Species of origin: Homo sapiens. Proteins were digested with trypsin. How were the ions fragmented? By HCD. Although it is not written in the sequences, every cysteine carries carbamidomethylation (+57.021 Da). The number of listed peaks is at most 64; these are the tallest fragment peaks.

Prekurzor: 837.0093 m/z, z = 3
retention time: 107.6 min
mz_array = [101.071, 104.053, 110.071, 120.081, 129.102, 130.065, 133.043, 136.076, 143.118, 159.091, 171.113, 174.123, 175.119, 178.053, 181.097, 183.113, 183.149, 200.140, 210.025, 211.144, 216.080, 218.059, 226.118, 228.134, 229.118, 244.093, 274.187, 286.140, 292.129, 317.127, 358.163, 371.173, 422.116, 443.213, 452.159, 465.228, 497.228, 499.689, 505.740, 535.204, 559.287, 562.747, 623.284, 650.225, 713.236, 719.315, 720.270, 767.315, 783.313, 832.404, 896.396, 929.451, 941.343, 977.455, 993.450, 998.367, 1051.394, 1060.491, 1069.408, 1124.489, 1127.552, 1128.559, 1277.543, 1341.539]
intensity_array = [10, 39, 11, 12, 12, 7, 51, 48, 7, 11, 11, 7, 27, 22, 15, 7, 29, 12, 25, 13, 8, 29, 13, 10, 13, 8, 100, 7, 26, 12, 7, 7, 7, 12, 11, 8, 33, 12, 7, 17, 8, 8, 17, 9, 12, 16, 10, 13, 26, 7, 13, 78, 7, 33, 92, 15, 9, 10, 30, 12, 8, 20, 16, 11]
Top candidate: YQCTCLDGAVGCMPLCSM(ox)DVR [0.99]
Elemental formula: C99H161N29O35S6
Calculated monoisotopic mass: 2508.0034 Da
Share of listed intensity explained: 76%
Cleavages seen: 14 of 20
Source protein: CCN family member 2 (CCN2, P29279)
Protein positions: 122-142
Neutral mass: 2508.006 Da
Marked peaks: Imm-Q (101.071), Imm-M (104.053), Imm-C(cam) (133.043), Imm-Y (136.076), internal AV-CO (143.118), internal AV (171.113), y1 (175.119), internal PL-CO (183.149), internal PL (211.144), internal GC (218.059), internal GAV (228.134), internal LD (229.118), internal DGA (244.093), y2 (274.187), internal LDG (286.140), b2 (292.129), internal VGC (317.127), internal PLC (371.173), internal CTC (422.116), b3 (452.159), y8-CH4SO^2+ (465.228), y8^2+ (497.228), internal CTCL (535.204), y5-CH4SO (559.287), y9^2+ (562.747), y5 (623.284), b5 (713.236), y6-CH4SO (719.315), internal PLCSM(ox)D (720.270), y6 (783.313), y7 (896.396), y8-CH4SO (929.451), b7 (941.343), y8 (993.450), b8 (998.367), b9-H2O (1051.394), y9-CH4SO (1060.491), b9 (1069.408), y9 (1124.489), y11-CH4SO (1277.543), y11 (1341.539)